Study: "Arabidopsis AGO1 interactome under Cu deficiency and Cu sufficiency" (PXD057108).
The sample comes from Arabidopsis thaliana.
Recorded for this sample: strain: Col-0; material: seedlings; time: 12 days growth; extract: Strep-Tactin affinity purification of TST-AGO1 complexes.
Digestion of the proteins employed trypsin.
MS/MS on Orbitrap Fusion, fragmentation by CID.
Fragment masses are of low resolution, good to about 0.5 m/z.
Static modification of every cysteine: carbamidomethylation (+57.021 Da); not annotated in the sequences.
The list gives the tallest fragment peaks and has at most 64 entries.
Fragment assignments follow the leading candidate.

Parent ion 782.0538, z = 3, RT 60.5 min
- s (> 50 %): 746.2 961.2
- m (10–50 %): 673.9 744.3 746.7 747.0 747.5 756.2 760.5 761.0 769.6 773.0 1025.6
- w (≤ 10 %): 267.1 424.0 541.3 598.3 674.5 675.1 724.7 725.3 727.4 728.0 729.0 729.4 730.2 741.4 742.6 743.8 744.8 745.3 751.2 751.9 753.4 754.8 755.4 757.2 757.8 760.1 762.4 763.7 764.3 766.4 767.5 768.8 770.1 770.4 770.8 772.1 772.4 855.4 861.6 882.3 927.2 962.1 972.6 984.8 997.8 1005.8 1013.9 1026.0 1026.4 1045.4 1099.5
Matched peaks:
y6	756.2
y7 +V	855.4
y17++	961.2
y18++ +E	1025.6
a2	267.1
y6 isotope	757.2
Likeliest peptide: FFEPEIKGDSPELVEYIGM[Oxidation]K - 99%
PTMs: oxidation on M19
Molecular formula: C108H162N22O34S
Monoisotopic mass: 2343.1345 Da
Mass error: +2.2 ppm
Intensity explained: 18%
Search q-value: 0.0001
Neutral mass: 2343.140 Da
Order taken from the database: P4-L13, E15-K20